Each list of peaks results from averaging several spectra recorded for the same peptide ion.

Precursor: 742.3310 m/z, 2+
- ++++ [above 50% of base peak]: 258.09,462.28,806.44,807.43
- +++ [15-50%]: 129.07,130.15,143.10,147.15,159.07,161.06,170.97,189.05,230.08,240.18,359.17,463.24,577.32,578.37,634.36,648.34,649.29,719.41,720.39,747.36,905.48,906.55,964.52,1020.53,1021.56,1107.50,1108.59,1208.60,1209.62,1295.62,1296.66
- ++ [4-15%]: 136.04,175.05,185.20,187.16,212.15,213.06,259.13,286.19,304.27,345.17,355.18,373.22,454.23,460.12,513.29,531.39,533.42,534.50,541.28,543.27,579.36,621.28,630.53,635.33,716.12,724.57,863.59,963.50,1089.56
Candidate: TSSTSDVSAADWEK - almost certain
Modifications: none; Elemental formula: C61H94N16O27; Monoisotopic mass: 1482.6474 Da; Matched intensity: 62%; Bond coverage: 11 of 13
Fragment assignments: 129.07 y1-H2O, 147.15 y1, 159.07 imm W, 161.06 a2, 189.05 b2, 258.09 b3-H2O, 359.17 b4-H2O, 462.28 y3, 463.24 y3 13C, 577.32 y4, 648.34 y5, 649.29 y5 13C, 719.41 y6, 720.39 y6 13C, 747.36 b8-H2O, 806.44 y7, 807.43 y7 13C, 905.48 y8, 906.55 y8 13C, 1020.53 y9, 1021.56 y9 13C, 1089.56 y10-H2O, 1107.50 y10, 1108.59 y10 13C, 1208.60 y11, 1209.62 y11 13C, 1295.62 y12, 1296.66 y12 13C

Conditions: Taxon: Zea mays. Which fragmentation method? HCD. Fragment masses are of low resolution, good to about 0.5 m/z.